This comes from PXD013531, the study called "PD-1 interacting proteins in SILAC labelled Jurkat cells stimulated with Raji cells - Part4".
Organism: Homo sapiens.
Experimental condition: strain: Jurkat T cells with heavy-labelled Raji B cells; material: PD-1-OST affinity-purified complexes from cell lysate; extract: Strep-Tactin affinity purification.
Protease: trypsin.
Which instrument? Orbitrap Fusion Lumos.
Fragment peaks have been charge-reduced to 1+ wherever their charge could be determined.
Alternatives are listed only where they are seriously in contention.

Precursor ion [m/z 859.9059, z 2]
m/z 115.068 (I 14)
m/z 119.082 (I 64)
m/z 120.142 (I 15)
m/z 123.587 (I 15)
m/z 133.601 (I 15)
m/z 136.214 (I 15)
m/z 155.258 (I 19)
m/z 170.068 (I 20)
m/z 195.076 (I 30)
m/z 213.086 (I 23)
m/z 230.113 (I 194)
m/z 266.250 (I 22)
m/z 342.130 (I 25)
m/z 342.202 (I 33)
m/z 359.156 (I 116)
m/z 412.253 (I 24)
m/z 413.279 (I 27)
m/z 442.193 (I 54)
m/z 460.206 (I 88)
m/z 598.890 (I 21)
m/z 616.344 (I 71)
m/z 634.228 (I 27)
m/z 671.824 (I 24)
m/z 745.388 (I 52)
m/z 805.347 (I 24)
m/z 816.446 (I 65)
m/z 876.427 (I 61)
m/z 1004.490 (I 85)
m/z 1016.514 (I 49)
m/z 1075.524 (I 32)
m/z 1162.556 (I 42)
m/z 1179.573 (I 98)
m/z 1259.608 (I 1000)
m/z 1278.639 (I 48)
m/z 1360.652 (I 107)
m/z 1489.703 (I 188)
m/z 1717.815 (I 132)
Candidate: TQETPSAQMEGFLNR(+10.01)
Posterior probability: 99%
PTMs: a heavy SILAC label on R15
Chemical formula: C65[13C]6H113N17[15N]4O26S
Monoisotopic mass: 1717.7969 Da
Precursor error: +0.2 ppm
Matched intensity: 74%
Bonds covered: 10 of 14
Source protein: Spectrin beta chain, non-erythrocytic 1 (SPTBN1, Q01082)
Residues: 2192-2206
Organism: Homo sapiens
Precursor neutral mass: 1717.797 Da
Order not fixed by the main ion series: T1-Q2, G11-F12, L13-R15
Explained peaks: y3 412.25, y5 616.34, y6 745.39, y7 876.43, y8 1004.49, y9 1075.52, y10 1162.56, y11 1259.61, y12 1360.65, y13 1489.70, b2 230.11, b3 359.16, b4 460.21, y12-H2O++ 671.82, b2-NH3 213.09, b3-NH3 342.13, b4-H2O 442.19